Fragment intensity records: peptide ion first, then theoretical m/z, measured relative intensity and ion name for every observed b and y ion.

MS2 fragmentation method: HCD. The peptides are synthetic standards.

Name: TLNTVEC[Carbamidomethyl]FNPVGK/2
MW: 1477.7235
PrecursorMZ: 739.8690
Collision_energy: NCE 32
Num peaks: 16
147.11 50 y_1+
204.13 450 y_2+
215.14 509 b_2+
303.20 60 y_3+
329.18 210 b_3+
400.26 999 y_4+
430.23 180 b_4+
514.30 270 y_5+
529.30 40 b_5+
658.34 10 b_6+
661.37 180 y_6+
821.40 380 y_7+
950.44 959 y_8+
1049.51 410 y_9+
1150.56 260 y_10+
1264.60 300 y_11+

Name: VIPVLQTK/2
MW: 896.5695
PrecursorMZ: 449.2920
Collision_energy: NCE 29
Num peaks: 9
147.11 10 y_1+
213.16 130 b_2+
248.16 30 y_2+
310.21 30 b_3+
343.22 999 y_6++
376.22 40 y_3+
489.30 260 y_4+
588.37 130 y_5+
685.42 669 y_6+

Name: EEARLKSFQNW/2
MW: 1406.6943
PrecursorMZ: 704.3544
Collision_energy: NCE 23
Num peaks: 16
205.10 125 y_1+
259.09 75 b_2+
319.14 450 y_2+
447.20 200 y_3+
486.23 100 b_4+
545.29 225 b_9++
575.31 999 y_9++
599.31 150 b_5+
602.31 924 b_10++
639.83 200 y_10++
727.41 774 b_6+
809.39 75 y_6+
814.44 175 b_7+
922.48 50 y_7+
961.51 250 b_8+
1089.57 549 b_9+

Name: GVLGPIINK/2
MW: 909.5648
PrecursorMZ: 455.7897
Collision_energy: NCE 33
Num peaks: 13
147.11 160 y_1+
157.10 539 b_2+
261.16 809 y_2+
270.18 130 b_3+
292.69 839 y_5++
321.20 70 y_6++
327.20 70 b_4+
374.24 779 y_3+
377.74 30 y_7++
487.32 140 y_4+
584.38 559 y_5+
641.40 999 y_6+
754.48 480 y_7+

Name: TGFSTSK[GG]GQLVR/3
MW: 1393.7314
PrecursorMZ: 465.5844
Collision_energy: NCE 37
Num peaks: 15
159.08 180 b_2+
175.12 270 y_1+
274.19 150 y_2+
306.14 30 b_3+
387.27 230 y_3+
393.18 20 b_4+
407.75 50 y_6++
451.26 30 y_7++
501.79 20 y_8++
515.33 140 y_4+
572.35 999 y_5+
814.49 160 y_6+
901.52 260 y_7+
1002.57 110 y_8+
1089.60 110 y_9+

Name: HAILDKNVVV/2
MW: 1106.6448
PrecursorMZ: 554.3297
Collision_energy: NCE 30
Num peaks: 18
118.09 67 y_1+
209.10 716 b_2+
217.15 270 y_2+
322.19 283 b_3+
339.70 27 b_6++
396.72 175 b_7++
435.27 135 b_4+
446.26 999 b_8++
495.79 661 b_9++
550.30 203 b_5+
673.39 54 y_6+
678.39 257 b_6+
786.47 67 y_7+
792.44 95 b_7+
891.50 216 b_8+
899.56 162 y_8+
970.59 81 y_9+
990.57 27 b_9+

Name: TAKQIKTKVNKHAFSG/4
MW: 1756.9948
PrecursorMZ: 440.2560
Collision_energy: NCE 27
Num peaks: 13
163.07 646 y_2+
173.09 176 b_2+
429.25 411 b_4+
450.29 59 b_8++
483.63 411 b_13+++
529.31 764 y_14+++
532.65 999 b_14+++
542.33 59 b_5+
544.80 176 y_10++
552.99 588 y_15+++
561.66 294 b_15+++
608.84 59 y_11++
729.41 59 y_13++

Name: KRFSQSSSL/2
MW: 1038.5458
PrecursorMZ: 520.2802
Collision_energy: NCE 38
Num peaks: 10
132.10 739 y_1+
219.13 999 y_2+
285.20 90 b_2+
367.70 120 b_6++
519.30 210 b_4+
647.36 490 b_5+
734.39 330 b_6+
821.43 300 b_7+
908.46 190 b_8+
911.46 110 y_8+

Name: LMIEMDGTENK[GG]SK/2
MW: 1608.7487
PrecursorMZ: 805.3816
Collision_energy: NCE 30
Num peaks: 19
147.11 50 y_1+
234.14 120 y_2+
245.13 999 b_2+
358.22 180 b_3+
476.28 130 y_3+
487.26 150 b_4+
562.26 60 y_9++
590.33 210 y_4+
626.78 50 y_10++
683.32 90 y_11++
719.37 140 y_5+
733.33 20 b_6+
748.84 30 y_12++
820.42 130 y_6+
877.44 519 y_7+
992.46 609 y_8+
1123.50 609 y_9+
1252.55 450 y_10+
1365.63 230 y_11+

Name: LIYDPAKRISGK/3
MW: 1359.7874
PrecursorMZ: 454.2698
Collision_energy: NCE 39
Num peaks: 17
147.11 70 y_1+
204.13 60 y_2+
227.18 60 b_2+
291.17 50 y_3+
344.73 10 y_6++
380.25 50 y_7++
404.25 30 y_4+
428.77 999 y_8++
486.29 70 y_9++
560.35 140 y_5+
567.82 50 y_10++
624.36 20 y_11++
688.45 230 y_6+
759.48 370 y_7+
856.54 569 y_8+
971.56 60 y_9+
1134.63 10 y_10+

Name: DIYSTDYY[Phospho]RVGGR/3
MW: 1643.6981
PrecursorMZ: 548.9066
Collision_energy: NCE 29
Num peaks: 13
175.12 10 y_1+
229.12 120 b_2+
289.16 20 y_3+
388.23 10 y_4+
392.18 10 b_3+
394.18 10 y_6++
475.72 140 y_7++
533.23 70 y_8++
583.75 190 y_9++
627.27 529 y_10++
708.80 999 y_11++
787.36 10 y_6+
1065.45 10 y_8+

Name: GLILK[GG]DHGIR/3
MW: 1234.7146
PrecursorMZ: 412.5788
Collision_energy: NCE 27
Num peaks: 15
171.11 110 b_2+
175.12 50 y_1+
241.65 10 y_4++
284.20 50 b_3+
288.20 10 y_2+
299.16 20 y_5++
345.22 90 y_3+
420.23 380 y_6++
476.77 999 y_7++
482.28 180 y_4+
533.31 679 y_8++
597.31 170 y_5+
839.45 120 y_6+
891.50 10 b_7+
952.53 30 y_7+

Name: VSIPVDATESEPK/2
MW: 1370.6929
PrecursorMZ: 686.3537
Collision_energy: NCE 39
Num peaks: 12
147.11 120 y_1+
187.11 280 b_2+
244.17 999 y_2+
373.21 30 y_3+
460.24 200 y_4+
536.76 30 y_10++
589.28 110 y_5+
690.33 150 y_6+
761.37 180 y_7+
876.39 579 y_8+
975.46 290 y_9+
1072.52 390 y_10+